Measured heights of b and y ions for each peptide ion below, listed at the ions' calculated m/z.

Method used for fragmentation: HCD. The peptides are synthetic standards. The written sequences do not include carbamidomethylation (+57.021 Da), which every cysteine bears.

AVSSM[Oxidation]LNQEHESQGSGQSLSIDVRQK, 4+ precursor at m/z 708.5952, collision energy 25
Mz=147.113; height=1; annotation=y1
Mz=171.113; height=26; annotation=b2
Mz=258.145; height=8; annotation=b3
Mz=265.674; height=2; annotation=y4^2
Mz=345.177; height=1; annotation=b4
Mz=423.246; height=1; annotation=y7^2
Mz=479.788; height=1; annotation=y8^2
Mz=523.304; height=2; annotation=y9^2
Mz=530.341; height=4; annotation=y4
Mz=615.844; height=2; annotation=y11^2
Mz=619.313; height=3; annotation=y17^3
Mz=645.368; height=4; annotation=y5
Mz=662.328; height=7; annotation=y18^3
Mz=665.291; height=2; annotation=b12^2
Mz=687.870; height=4; annotation=y13^2
Mz=743.028; height=14; annotation=y20^3
Mz=751.900; height=3; annotation=y14^2
Mz=780.723; height=18; annotation=y21^3
Mz=795.416; height=2; annotation=y15^2
Mz=829.735; height=14; annotation=y22^3
Mz=845.484; height=8; annotation=y7
Mz=858.745; height=20; annotation=y23^3
Mz=887.756; height=100; annotation=y24^3
Mz=1045.600; height=1; annotation=y9
Mz=1114.039; height=2; annotation=y20^2
Mz=1170.581; height=2; annotation=y21^2

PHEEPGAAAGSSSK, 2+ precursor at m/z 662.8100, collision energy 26
Mz=235.119; height=95; annotation=b2
Mz=364.162; height=10; annotation=b3
Mz=493.204; height=68; annotation=b4
Mz=614.284; height=100; annotation=y13^2
Mz=832.416; height=89; annotation=y10
Mz=860.390; height=8; annotation=b9
Mz=961.458; height=40; annotation=y11
Mz=1090.501; height=77; annotation=y12

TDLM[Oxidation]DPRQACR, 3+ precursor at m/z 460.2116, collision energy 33
Mz=175.119; height=4; annotation=y1
Mz=217.082; height=7; annotation=b2
Mz=330.166; height=2; annotation=b3
Mz=335.150; height=1; annotation=y2
Mz=345.677; height=1; annotation=y5^2
Mz=394.203; height=100; annotation=y6^2
Mz=406.187; height=1; annotation=y3
Mz=451.717; height=2; annotation=y7^2
Mz=477.201; height=1; annotation=b4
Mz=525.234; height=6; annotation=y8^2
Mz=534.245; height=2; annotation=y4
Mz=581.776; height=12; annotation=y9^2
Mz=592.228; height=2; annotation=b5
Mz=639.290; height=9; annotation=y10^2

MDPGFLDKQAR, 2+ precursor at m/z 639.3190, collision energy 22
Mz=175.119; height=1; annotation=y1
Mz=246.156; height=1; annotation=y2
Mz=247.075; height=1; annotation=b2
Mz=344.127; height=1; annotation=b3
Mz=374.215; height=1; annotation=y3
Mz=401.149; height=1; annotation=b4
Mz=439.248; height=1; annotation=y7^2
Mz=467.759; height=1; annotation=y8^2
Mz=502.310; height=2; annotation=y4
Mz=516.285; height=100; annotation=y9^2
Mz=548.217; height=1; annotation=b5
Mz=573.799; height=2; annotation=y10^2
Mz=617.337; height=1; annotation=y5
Mz=661.301; height=1; annotation=b6
Mz=730.421; height=1; annotation=y6
Mz=776.328; height=1; annotation=b7
Mz=877.489; height=1; annotation=y7
Mz=934.510; height=1; annotation=y8
Mz=1031.563; height=1; annotation=y9
Mz=1103.519; height=1; annotation=b10
Mz=1146.590; height=1; annotation=y10

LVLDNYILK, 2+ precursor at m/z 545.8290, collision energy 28
Mz=147.113; height=4; annotation=y1
Mz=213.160; height=40; annotation=b2
Mz=260.197; height=4; annotation=y2
Mz=326.244; height=2; annotation=b3
Mz=373.281; height=3; annotation=y3
Mz=439.753; height=8; annotation=y7^2
Mz=489.287; height=3; annotation=y8^2
Mz=536.344; height=1; annotation=y4
Mz=650.387; height=7; annotation=y5
Mz=718.377; height=2; annotation=b6
Mz=765.414; height=20; annotation=y6
Mz=878.498; height=100; annotation=y7
Mz=977.567; height=11; annotation=y8

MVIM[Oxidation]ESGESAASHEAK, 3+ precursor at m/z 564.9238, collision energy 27
Mz=147.113; height=3; annotation=y1
Mz=218.150; height=6; annotation=y2
Mz=231.116; height=33; annotation=b2
Mz=321.664; height=3; annotation=y6^2
Mz=344.200; height=4; annotation=b3
Mz=347.193; height=2; annotation=y3
Mz=357.182; height=1; annotation=y7^2
Mz=400.698; height=6; annotation=y8^2
Mz=484.251; height=3; annotation=y4
Mz=491.236; height=4; annotation=b4
Mz=493.731; height=3; annotation=y10^2
Mz=537.247; height=8; annotation=y11^2
Mz=571.283; height=8; annotation=y5
Mz=601.768; height=15; annotation=y12^2
Mz=620.278; height=1; annotation=b5
Mz=642.321; height=13; annotation=y6
Mz=675.286; height=53; annotation=y13^2
Mz=713.358; height=6; annotation=y7
Mz=731.828; height=100; annotation=y14^2
Mz=781.362; height=19; annotation=y15^2
Mz=800.390; height=9; annotation=y8
Mz=929.432; height=3; annotation=y9
Mz=986.454; height=4; annotation=y10
Mz=1073.486; height=6; annotation=y11
Mz=1202.528; height=8; annotation=y12

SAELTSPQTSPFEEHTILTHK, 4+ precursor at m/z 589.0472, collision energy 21
Mz=147.113; height=1; annotation=y1
Mz=159.076; height=13; annotation=b2
Mz=288.119; height=9; annotation=b3
Mz=385.219; height=1; annotation=y3
Mz=401.203; height=5; annotation=b4
Mz=425.251; height=1; annotation=y7^2
Mz=451.238; height=5; annotation=y11^3
Mz=480.249; height=4; annotation=y12^3
Mz=489.772; height=1; annotation=y8^2
Mz=498.303; height=1; annotation=y4
Mz=502.251; height=5; annotation=b5
Mz=513.932; height=1; annotation=y13^3
Mz=588.969; height=39; annotation=y15^3
Mz=589.283; height=100; annotation=b6
Mz=611.388; height=1; annotation=y5
Mz=617.979; height=8; annotation=y16^3
Mz=627.828; height=2; annotation=y10^2
Mz=651.662; height=2; annotation=y17^3
Mz=676.354; height=38; annotation=y11^2
Mz=686.336; height=1; annotation=b7
Mz=689.357; height=3; annotation=y18^3
Mz=712.435; height=1; annotation=y6
Mz=719.870; height=15; annotation=y12^2
Mz=732.371; height=3; annotation=y19^3
Mz=770.394; height=25; annotation=y13^2
Mz=814.394; height=1; annotation=b8
Mz=834.423; height=2; annotation=y14^2
Mz=882.949; height=5; annotation=y15^2
Mz=915.442; height=1; annotation=b9
Mz=926.465; height=1; annotation=y16^2
Mz=976.989; height=1; annotation=y17^2
Mz=1002.474; height=1; annotation=b10

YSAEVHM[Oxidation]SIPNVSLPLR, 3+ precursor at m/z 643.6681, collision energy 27
Mz=175.119; height=3; annotation=y1
Mz=193.132; height=1; annotation=y3^2
Mz=249.674; height=1; annotation=y4^2
Mz=251.103; height=14; annotation=b2
Mz=288.203; height=1; annotation=y2
Mz=322.140; height=1; annotation=b3
Mz=342.724; height=1; annotation=y6^2
Mz=385.256; height=25; annotation=y3
Mz=399.745; height=1; annotation=y7^2
Mz=417.676; height=2; annotation=b7^2
Mz=448.272; height=100; annotation=y8^2
Mz=451.182; height=3; annotation=b4
Mz=461.192; height=9; annotation=b8^2
Mz=498.340; height=16; annotation=y4
Mz=504.814; height=1; annotation=y9^2
Mz=517.734; height=4; annotation=b9^2
Mz=550.251; height=1; annotation=b5
Mz=566.261; height=2; annotation=b10^2
Mz=585.372; height=64; annotation=y5
Mz=623.282; height=5; annotation=b11^2
Mz=672.816; height=5; annotation=b12^2
Mz=684.440; height=24; annotation=y6
Mz=687.310; height=3; annotation=b6
Mz=690.377; height=5; annotation=y12^2
Mz=716.332; height=1; annotation=b13^2
Mz=739.911; height=2; annotation=y13^2
Mz=798.483; height=18; annotation=y7
Mz=804.432; height=2; annotation=y14^2
Mz=834.345; height=4; annotation=b7
Mz=839.951; height=13; annotation=y15^2
Mz=883.467; height=11; annotation=y16^2
Mz=895.536; height=90; annotation=y8
Mz=921.377; height=16; annotation=b8
Mz=1008.620; height=1; annotation=y9
Mz=1034.461; height=42; annotation=b9
Mz=1095.652; height=2; annotation=y10
Mz=1242.688; height=1; annotation=y11
Mz=1245.557; height=3; annotation=b11
Mz=1344.625; height=1; annotation=b12
Mz=1379.746; height=1; annotation=y12
Mz=1431.657; height=1; annotation=b13

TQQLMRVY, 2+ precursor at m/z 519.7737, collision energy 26
Mz=182.081; height=24; annotation=y1
Mz=230.114; height=48; annotation=b2
Mz=281.150; height=4; annotation=y2
Mz=358.172; height=12; annotation=b3
Mz=379.703; height=12; annotation=b6^2
Mz=405.221; height=2; annotation=y6^2
Mz=429.237; height=6; annotation=b7^2
Mz=437.251; height=12; annotation=y3
Mz=469.250; height=4; annotation=y7^2
Mz=471.256; height=6; annotation=b4
Mz=568.291; height=25; annotation=y4
Mz=602.297; height=1; annotation=b5
Mz=681.375; height=33; annotation=y5
Mz=758.398; height=6; annotation=b6
Mz=809.434; height=100; annotation=y6
Mz=857.466; height=9; annotation=b7
Mz=937.492; height=2; annotation=y7